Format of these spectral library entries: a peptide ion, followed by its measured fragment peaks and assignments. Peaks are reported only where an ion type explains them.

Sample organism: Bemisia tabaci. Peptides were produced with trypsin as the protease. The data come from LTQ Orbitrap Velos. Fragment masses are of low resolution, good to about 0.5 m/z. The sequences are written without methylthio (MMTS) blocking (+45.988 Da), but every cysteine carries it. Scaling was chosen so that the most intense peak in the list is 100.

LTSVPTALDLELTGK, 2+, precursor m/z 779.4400
579.45 <20> "y11++"
629.02 <3> "y12++"
765.39 <2> "b8-H2O"
770.54 <7> "p-H2O++"
888.44 <7> "y8"
889.54 <2> "y8 isotope"
959.41 <4> "y9"
960.49 <1> "y9 isotope"
1139.53 <3> "y11-H2O"
1157.49 <100> "y11"
1158.48 <44> "y11 isotope"
1343.60 <7> "y13"
1344.54 <2> "y13 isotope"
Confidence in the match: near certain

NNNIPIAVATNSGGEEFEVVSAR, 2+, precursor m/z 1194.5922
456.28 <12> "b4"
531.30 <7> "y5"
660.39 <6> "y6"
819.37 <9> "b8-NH3"
836.34 <18> "b8"
890.40 <5> "b9-NH3"
907.31 <6> "b9"
936.38 <11> "y8"
937.49 <3> "y8 isotope"
967.03 <45> "y19++"
1008.49 <4> "b10"
1122.57 <11> "b11 or y10"
1179.47 <19> "y11"
1180.42 <13> "y11 isotope"
1266.39 <13> "y12 or b13"
1380.47 <13> "y13"
1381.44 <10> "y13 isotope"
1464.52 <5> "y14-NH3"
1481.49 <41> "y14"
1482.51 <26> "y14 isotope"
1535.69 <6> "y15-NH3"
1552.48 <71> "y15"
1553.47 <50> "y15 isotope"
1651.61 <18> "y16"
1652.61 <11> "y16 isotope"
1704.76 <4> "y17-H2O"
1705.61 <4> "y17-NH3"
1722.66 <27> "y17"
1723.61 <17> "y17 isotope"
1840.59 <3> "b18-NH3"
1857.60 <6> "b18"
1914.77 <4> "y19-H2O"
1915.86 <6> "y19-NH3"
1916.86 <6> "y19-NH3 isotope"
1932.75 <100> "y19"
1933.72 <95> "y19 isotope"
1956.78 <4> "b19"
1957.72 <6> "b19 isotope"
Confidence in the match: near certain

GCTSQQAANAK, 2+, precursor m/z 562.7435
218.18 <11> "y2"
459.99 <26> "y9++"
474.35 <19> "y5"
475.38 <5> "y5 isotope"
523.11 <8> "b5"
553.49 <100> "p-H2O++"
602.32 <18> "y6"
603.30 <5> "y6 isotope"
633.16 <4> "b6-H2O"
651.26 <8> "b6"
722.25 <6> "b7"
730.37 <12> "y7"
793.24 <13> "b8"
817.40 <11> "y8"
818.34 <4> "y8 isotope"
890.25 <5> "b9-NH3"
907.25 <7> "b9"
Confidence in the match: near certain

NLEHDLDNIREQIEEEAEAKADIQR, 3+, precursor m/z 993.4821
416.43 <22> "y3"
602.36 <20> "y5"
609.31 <9> "b5"
730.49 <22> "y6"
731.42 <10> "y6 isotope"
801.39 <25> "y7"
802.44 <14> "y7 isotope"
837.36 <20> "b7"
838.34 <9> "b7 isotope"
851.58 <42> "b14-H2O++"
860.60 <16> "b14++"
875.03 <56> "y22+++"
925.17 <17> "b15++"
930.41 <19> "y8"
935.59 <100> "b24+++"
958.18 <17> "y16++"
980.68 <8> "b16-H2O++"
1001.50 <10> "y9"
1025.10 <13> "b17++"
1071.64 <59> "y18++"
1089.55 <26> "b18++"
1129.54 <15> "y19++"
1185.70 <49> "y20++"
1189.12 <12> "b20++"
1243.45 <22> "y21++"
1259.54 <10> "y11"
1273.29 <9> "b22-H2O++"
1311.72 <39> "y22++"
1376.25 <16> "y23++"
Confidence in the match: near certain